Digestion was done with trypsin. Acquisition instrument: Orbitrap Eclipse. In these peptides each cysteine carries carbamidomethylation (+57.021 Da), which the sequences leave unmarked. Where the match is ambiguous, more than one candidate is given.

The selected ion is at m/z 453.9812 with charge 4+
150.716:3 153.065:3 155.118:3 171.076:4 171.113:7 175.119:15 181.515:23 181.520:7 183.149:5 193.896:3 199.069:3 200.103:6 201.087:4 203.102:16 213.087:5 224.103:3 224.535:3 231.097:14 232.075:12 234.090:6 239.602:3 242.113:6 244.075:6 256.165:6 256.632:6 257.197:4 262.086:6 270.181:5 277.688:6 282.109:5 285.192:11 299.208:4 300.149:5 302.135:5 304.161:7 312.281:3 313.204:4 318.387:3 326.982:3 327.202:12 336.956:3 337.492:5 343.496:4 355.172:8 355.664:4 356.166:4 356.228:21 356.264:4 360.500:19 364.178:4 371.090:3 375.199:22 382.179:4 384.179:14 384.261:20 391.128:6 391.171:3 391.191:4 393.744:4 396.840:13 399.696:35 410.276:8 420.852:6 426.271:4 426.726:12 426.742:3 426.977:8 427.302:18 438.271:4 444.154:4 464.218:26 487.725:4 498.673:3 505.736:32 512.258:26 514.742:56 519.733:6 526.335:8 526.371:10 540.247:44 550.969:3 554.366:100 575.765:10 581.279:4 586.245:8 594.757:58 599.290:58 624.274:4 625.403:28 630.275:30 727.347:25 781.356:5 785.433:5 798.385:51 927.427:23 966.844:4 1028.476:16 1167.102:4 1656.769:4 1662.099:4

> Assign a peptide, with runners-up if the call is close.
KGVVAVACTEAQSHAER
Certainty: firm

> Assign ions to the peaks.
171.113 int(VA)
175.119 y1
200.103 int(AQ)
201.087 int(EA)
203.102 int(TE-CO)
213.087 int(TE-H2O)
231.097 int(TE)
232.075 int(AC)
234.090 int(CT-CO)
244.075 int(CT-H2O)
256.165 int(GVV)
256.632 y4^2
257.197 a3
262.086 int(CT)
270.181 int(VVA)
277.688 b6^2
285.192 b3
300.149 y5^2
302.135 int(TEA)
304.161 y2
313.204 b7^2
327.202 int(GVVA)
343.496 y9^3
355.172 y6-H2O^2
355.664 y6-NH3^2
356.264 a4
364.178 y6^2
375.199 y3
384.261 b4
391.128 int(CTE)
396.840 y10^3
399.696 y7^2
438.271 b5-NH3
464.218 y8^2
505.736 y9-H2O^2
512.258 y4
514.742 y9^2
526.371 a6
554.366 b6
581.279 y5-H2O
586.245 y10-NH3^2
594.757 y10^2
599.290 y5
625.403 b7
630.275 y11^2
727.347 y6
781.356 y7-NH3
785.433 b8
798.385 y7
927.427 y8
1028.476 y9

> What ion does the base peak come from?
Ion: b6. m/z: 554.366. Corresponds to the first 6 residues (KGVVAV), charge 1+.

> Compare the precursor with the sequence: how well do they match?
The computed m/z is 453.9810; the error is therefore +0.5 ppm.

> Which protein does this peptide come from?
Uncharacterized protein (CHLRE_16g674515v5, A8J3B6), residues 476 to 492 (other genes whose proteins hold it: 1).

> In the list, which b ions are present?
b3, b4, b6, b7 and b8.